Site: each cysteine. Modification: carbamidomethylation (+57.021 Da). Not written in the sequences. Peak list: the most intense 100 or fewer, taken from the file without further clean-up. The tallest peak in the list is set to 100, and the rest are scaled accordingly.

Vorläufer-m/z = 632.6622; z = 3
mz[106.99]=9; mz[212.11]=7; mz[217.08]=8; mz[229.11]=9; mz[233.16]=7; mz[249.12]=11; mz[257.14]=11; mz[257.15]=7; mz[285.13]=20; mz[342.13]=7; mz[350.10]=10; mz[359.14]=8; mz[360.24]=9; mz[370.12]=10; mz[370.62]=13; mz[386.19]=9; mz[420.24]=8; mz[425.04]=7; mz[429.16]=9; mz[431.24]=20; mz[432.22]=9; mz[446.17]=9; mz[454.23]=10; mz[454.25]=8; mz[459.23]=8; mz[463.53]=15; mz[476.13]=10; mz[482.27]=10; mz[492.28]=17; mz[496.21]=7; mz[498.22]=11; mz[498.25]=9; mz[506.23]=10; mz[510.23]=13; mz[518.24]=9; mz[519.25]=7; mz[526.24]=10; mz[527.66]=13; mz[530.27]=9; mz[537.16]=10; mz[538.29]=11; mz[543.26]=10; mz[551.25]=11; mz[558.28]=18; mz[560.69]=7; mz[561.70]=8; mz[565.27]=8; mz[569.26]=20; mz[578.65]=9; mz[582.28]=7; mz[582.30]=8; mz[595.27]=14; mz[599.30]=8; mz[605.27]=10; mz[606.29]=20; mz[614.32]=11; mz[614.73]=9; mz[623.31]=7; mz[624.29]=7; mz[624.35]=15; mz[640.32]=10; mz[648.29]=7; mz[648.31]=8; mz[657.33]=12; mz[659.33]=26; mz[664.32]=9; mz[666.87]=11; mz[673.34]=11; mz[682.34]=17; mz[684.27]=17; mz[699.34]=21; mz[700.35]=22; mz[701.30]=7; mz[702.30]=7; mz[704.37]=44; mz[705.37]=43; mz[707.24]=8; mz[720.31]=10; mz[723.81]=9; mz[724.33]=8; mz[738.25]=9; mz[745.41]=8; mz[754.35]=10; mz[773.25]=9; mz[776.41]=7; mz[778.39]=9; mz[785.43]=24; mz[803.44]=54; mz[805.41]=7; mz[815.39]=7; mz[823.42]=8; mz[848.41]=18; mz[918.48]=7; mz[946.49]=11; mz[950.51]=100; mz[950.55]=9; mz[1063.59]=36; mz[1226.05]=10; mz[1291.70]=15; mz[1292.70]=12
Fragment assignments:
  431.24 y3 +HFK
  704.37 y6 +SSV
  803.44 y7 +V
  950.51 y8 +F
  1063.59 y9 +L
  1291.70 y11 +DL
  229.11 b2 +DL
  605.27 b6
  720.31 b7 +D
  257.15 y4-NH3(2+)
  785.43 y7-H2O
  815.39 b8-H2O
  1292.70 y11 13C
Putative peptide: DLSSTTDLLFVSSVHFK, probability 99%
Modified residues: none
Molecular formula: C86H134N20O28
Order not fixed by the main ion series: D1-L2, S3-T6, S12-V14, H15-K17

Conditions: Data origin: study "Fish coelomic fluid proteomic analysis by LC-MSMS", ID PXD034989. Enzyme used for proteolysis: trypsin. Instrument used: timsTOF Pro.